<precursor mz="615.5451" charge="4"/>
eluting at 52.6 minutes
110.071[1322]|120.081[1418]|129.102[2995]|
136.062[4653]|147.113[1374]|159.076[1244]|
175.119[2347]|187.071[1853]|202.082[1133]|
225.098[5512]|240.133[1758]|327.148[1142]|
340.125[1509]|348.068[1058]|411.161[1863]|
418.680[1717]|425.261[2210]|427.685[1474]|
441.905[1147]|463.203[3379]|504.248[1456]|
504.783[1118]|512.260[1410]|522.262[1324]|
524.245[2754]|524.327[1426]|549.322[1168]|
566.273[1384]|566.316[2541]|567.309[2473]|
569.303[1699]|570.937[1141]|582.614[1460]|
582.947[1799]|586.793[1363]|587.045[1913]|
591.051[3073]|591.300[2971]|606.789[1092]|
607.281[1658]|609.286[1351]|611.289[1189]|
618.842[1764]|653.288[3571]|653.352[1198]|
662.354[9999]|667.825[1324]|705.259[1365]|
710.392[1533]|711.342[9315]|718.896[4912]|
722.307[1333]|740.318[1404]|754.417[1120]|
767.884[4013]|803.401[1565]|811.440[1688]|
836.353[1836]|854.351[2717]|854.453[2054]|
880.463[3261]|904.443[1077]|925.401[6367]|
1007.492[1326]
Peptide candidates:
1) SHDALESNALSVEKS(+79.97)TGEVHLR [high]
2) SHDALESNALSVEKST(+79.97)GEVHLR [very low]
The site of the modification is ambiguous.
Modified residues: phosphorylation on S15
Molecular formula: C99H164N31O40P
Calculated monoisotopic mass: 2458.1489 Da
Mass error: +1.0 ppm
Intensity explained: 69%
Species: Pseudomonas aeruginosa
Neutral mass: 2458.151 Da
Fragment ions, assuming the first:
110.071 imm(H)
159.076 int(TG)
175.119 y1
187.071 int(DA)
202.082 int(SN)
225.098 b2
327.148 b6^2
340.125 b3
411.161 b4
418.680 b8-H2O^2
425.261 y3
427.685 b8^2
463.203 b9^2
504.783 y9-H3PO4^2
512.260 y13^3
524.245 b5
524.327 y4
569.303 y10-H3PO4^2
591.051 p-H3PO4^4
591.300 p-H3PO4^4+i
609.286 y10-H2O^2
611.289 p-NH3^4
618.842 y11-H3PO4^2
653.288 b6
662.354 y12-H3PO4^2
667.825 y11^2
710.392 y6
711.342 y12^2
718.896 y13-H3PO4^2
722.307 b7-H2O
740.318 b7
754.417 y14-H3PO4^2
767.884 y13^2
803.401 y14^2
811.440 y7
836.353 b8-H2O
880.463 y8-H3PO4
925.401 b9

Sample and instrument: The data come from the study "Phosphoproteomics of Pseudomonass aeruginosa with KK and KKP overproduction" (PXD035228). The material is from Pseudomonas aeruginosa PAO1. The sample: strain: PAO1; genotype: overexpression of pfkA-pfkB-pfpC (KKP) from pHERD20T; treatment: L-arabinose induction; medium: LB with ampicillin. Digestion protease: trypsin. The instrument was Q Exactive HF, and the fragmentation method was HCD.